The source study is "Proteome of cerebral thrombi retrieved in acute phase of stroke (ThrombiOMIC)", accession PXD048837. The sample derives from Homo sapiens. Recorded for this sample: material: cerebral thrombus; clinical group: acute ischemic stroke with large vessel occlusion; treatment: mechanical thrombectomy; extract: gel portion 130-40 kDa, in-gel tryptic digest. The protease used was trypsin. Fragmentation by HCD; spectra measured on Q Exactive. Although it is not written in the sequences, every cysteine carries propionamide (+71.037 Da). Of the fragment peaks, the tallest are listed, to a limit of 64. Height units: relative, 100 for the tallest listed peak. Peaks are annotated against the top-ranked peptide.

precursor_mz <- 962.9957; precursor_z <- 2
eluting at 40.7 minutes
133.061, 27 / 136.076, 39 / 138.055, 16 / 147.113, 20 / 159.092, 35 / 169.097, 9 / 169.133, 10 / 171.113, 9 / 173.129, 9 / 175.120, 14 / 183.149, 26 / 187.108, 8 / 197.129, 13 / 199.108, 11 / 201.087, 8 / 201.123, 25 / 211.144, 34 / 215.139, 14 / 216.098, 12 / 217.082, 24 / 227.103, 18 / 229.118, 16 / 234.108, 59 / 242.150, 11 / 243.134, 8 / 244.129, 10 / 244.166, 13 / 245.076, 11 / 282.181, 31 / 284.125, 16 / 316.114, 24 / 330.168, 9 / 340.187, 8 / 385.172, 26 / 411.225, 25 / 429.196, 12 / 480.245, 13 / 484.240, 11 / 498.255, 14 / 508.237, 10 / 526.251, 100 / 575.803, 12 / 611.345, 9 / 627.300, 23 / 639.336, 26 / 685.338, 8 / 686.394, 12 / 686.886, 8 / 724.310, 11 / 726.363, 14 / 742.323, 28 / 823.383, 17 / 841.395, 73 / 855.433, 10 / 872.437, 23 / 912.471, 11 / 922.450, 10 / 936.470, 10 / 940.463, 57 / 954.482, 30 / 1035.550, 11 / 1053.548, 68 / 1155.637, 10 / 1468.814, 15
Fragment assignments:
- y1, 133.061
- y2, 234.108
- y8, 872.437
- b2, 197.129
- b5, 484.240
- b7, 726.363
- b8, 841.395
- b9, 940.463
- b10, 1053.548
- y2-H2O, 216.098
- y2-NH3, 217.082
- y3-NH3, 330.168
- b8-H2O, 823.383
- b9-H2O, 922.450
- a2, 169.133
- a9, 912.471
- p-NH3(2+), 954.482
- internal PLA, 282.181
- internal AED, 316.114
- internal PTAD, 385.172
- internal PLAE, 411.225
- internal ADLE, 429.196
- internal PTADL, 498.255
- internal PLAED, 526.251
- internal PTADLE, 627.300
- internal PLAEDI, 639.336
ID: VPTADLEDVLPLAEDITN (confidence 0.90)
PTMs: none; Monoisotopic mass: 1923.9677 Da; Share of listed intensity explained: 57%; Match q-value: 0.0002; Source protein: Vitamin D-binding protein (GC, P02774); Neutral mass: 1923.977 Da; Stretches of unproven order: V1-P2, T3-D5, L6-E7, P11-I16